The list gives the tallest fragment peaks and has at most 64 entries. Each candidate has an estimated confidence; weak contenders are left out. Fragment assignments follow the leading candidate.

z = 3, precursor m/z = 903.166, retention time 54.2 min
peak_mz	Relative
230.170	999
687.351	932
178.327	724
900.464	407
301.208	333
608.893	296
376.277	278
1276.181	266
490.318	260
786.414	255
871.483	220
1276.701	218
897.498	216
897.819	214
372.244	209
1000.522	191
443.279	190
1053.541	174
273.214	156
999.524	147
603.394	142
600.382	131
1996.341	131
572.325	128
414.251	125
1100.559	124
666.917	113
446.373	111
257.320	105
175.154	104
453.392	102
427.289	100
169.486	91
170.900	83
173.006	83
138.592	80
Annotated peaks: y1 +K[+229.1629] 376.277 | y2 +N 490.318 | y3 +I 603.394 | y6^2 +QQK[+229.1629] 608.893 | b1 +[+229.1629]-A 301.208 | b2 +A 372.244 | b3 +A 443.279 | b4 +E 572.325 | b5 +D 687.351 | b6 +V 786.414 | b7 +N 900.464 | b8 +V 999.524 | y6-NH3^2 600.382 | a1 273.214 | prec-NH3^3 897.498 | whole tag 230.170
Match: [+229.1629]-AAAEDVNVTFEDQQK[+229.1629]INK[+229.1629] (prob. 0.99)
Modified residues: a TMT 6/10/11-plex tag on the N-terminus, a TMT 6/10/11-plex tag on K15 and a TMT 6/10/11-plex tag on K18; Chemical formula: C110[13C]12H198N27[15N]3O38; Share of listed intensity explained: 60%; Measured neutral mass: 2706.476 Da; Residues the ladder does not order: T9-D12, Q13-K15

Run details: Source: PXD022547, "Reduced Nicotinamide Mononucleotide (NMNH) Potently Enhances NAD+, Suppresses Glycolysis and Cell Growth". Organism: Homo sapiens. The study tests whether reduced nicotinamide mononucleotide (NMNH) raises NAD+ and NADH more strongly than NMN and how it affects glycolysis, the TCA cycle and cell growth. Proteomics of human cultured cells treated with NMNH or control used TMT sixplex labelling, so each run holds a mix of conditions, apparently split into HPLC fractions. Proteolysis: trypsin. Fragment spectra were generated by HCD and measured on Orbitrap Fusion Lumos.